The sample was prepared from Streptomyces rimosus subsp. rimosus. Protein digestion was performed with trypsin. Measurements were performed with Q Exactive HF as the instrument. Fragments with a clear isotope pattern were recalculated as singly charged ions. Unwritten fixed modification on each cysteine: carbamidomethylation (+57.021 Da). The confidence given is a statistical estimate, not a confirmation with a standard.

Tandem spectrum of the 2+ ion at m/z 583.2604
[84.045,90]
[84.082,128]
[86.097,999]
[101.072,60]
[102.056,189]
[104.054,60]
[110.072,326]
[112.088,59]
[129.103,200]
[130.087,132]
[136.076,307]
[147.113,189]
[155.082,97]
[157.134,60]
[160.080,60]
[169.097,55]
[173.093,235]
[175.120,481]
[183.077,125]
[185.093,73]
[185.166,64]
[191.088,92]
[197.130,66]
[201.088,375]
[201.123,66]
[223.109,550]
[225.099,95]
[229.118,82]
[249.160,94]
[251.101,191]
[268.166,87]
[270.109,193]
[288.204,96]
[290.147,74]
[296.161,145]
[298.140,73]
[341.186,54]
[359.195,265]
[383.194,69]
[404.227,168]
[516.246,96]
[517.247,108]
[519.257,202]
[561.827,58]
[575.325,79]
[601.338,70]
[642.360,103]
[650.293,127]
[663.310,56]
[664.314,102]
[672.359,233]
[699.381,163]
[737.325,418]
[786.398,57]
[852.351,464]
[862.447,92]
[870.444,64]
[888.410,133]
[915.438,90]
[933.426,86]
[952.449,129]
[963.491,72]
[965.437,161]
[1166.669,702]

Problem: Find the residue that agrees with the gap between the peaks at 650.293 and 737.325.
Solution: Gap of 87.032 observed, consistent with residue mass 87.032 for serine (S).

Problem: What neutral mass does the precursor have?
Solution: M = (m/z − 1.00728) × 2 = 1164.506 Da.

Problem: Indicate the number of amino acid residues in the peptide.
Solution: Peptide length = 10 residues.

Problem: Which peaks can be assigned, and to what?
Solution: y_1 +R = 175.120, y_3 +TQ = 404.227, y_4 +D = 519.257, y_5 +M = 650.293, y_6 +S = 737.325, y_7 +D = 852.351, y_8 +L = 965.437, b_2 +EA = 201.088, b_2-H2O = 183.077, b_3-H2O = 296.161, a_1 = 102.056, a_2 = 173.093, E-H2O immonium = 84.045, L/I immonium = 86.097, Q immonium = 101.072, M immonium = 104.054, R-NH3 immonium = 112.088

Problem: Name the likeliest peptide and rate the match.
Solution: EALDSMDTQR (prob. 99%)